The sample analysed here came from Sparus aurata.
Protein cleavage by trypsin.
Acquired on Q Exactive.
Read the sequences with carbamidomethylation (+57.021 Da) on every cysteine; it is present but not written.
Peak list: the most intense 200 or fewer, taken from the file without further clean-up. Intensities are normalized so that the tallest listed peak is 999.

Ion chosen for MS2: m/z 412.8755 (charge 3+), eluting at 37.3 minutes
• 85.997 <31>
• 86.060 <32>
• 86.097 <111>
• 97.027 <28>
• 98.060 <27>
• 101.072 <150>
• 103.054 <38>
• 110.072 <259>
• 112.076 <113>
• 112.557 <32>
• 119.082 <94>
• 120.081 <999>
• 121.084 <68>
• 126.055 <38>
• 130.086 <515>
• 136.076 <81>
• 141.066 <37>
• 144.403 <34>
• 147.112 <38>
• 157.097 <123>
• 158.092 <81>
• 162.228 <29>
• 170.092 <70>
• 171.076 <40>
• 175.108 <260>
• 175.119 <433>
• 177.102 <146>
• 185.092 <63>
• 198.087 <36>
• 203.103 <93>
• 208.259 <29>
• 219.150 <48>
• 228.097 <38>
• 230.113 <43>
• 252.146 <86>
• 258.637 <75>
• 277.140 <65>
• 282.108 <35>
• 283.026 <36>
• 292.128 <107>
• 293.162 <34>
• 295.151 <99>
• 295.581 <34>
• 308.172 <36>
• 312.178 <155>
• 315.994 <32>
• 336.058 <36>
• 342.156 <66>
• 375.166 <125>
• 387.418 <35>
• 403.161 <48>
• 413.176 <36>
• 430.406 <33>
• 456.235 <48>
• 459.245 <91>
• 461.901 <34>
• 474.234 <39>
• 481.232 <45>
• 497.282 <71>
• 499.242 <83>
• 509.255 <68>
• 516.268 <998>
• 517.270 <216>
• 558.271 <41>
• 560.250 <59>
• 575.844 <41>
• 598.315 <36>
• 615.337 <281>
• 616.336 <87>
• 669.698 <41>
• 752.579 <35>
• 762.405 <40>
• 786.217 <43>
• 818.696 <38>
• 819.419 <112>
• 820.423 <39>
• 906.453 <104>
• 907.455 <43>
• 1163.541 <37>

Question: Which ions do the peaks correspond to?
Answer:
175.119 → y1
312.178 → y2
459.245 → y3
516.268 → y4
258.637 → y4(2+)
615.337 → y5
308.172 → y5(2+)
762.405 → y6
819.419 → y7
906.453 → y8
203.103 → b2
158.092 → y1-NH3
295.151 → y2-NH3
499.242 → y4-NH3
598.315 → y5-NH3
185.092 → b2-H2O
175.108 → a2
157.097 → internal-VG
230.113 → internal-TQ
292.128 → internal-SGF
342.156 → internal-GFH
101.072 → imm(Q)
110.072 → imm(H)
120.081 → imm(F)
121.084 → imm(F) M+1
517.270 → y4 M+1
616.336 → y5 M+1
820.423 → y7 M+1
907.455 → y8 M+1

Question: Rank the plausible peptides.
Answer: TTQSGFVGFHR
Match confidence: 99%
Other contenders: none in contention